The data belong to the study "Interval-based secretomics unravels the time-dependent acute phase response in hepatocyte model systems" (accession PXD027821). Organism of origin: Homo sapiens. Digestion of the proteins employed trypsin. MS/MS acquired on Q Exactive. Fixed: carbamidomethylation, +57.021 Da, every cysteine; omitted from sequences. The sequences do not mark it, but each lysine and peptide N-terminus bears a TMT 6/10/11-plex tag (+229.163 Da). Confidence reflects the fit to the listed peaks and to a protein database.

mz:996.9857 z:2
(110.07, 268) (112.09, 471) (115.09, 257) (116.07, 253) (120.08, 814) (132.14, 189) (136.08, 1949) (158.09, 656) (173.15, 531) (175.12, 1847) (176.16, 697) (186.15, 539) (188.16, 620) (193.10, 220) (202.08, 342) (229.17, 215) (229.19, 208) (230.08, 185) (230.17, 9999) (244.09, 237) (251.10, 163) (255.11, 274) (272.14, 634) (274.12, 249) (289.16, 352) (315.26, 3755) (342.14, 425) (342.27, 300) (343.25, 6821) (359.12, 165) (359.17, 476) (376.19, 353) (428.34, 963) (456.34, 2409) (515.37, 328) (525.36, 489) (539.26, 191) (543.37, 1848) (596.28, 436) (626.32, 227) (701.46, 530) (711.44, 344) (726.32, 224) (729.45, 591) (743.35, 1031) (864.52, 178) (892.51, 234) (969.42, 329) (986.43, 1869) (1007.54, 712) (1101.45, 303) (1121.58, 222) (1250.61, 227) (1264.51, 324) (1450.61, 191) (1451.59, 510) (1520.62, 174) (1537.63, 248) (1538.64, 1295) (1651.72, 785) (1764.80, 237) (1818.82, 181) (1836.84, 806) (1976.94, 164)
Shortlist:
- LISWYDNEFGYSNR (99%)
PTMs: only the fixed ones | Calculated monoisotopic mass: 1991.9580 Da | Error: -0.6 ppm | Backbone bonds with an ion: 13 of 13 | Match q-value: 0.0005 | Taxon: Homo sapiens
Interpreted peaks:
175.12  y1
289.16  y2
376.19  y3
539.26  y4
596.28  y5
743.35  y6
986.43  y8
1101.45  y9
1264.51  y10
1450.61  y11
1537.63  y12
343.25  b1
456.34  b2
543.37  b3
729.45  b4
892.51  b5
1007.54  b6
1121.58  b7
1250.61  b8
158.09  y1-NH3
272.14  y2-NH3
359.17  y3-NH3
726.32  y6-NH3
969.42  y8-NH3
1520.62  y12-NH3
525.36  b3-H2O
711.44  b4-H2O
315.26  a1
428.34  a2
515.37  a3
701.46  a4
864.52  a5
202.08  SN internal
230.08  DN internal
244.09  NE internal
251.10  YS internal
274.12  SW internal
359.12  DNE internal
112.09  R-NH3 immonium
120.08  F immonium
136.08  Y immonium
230.17  intact tag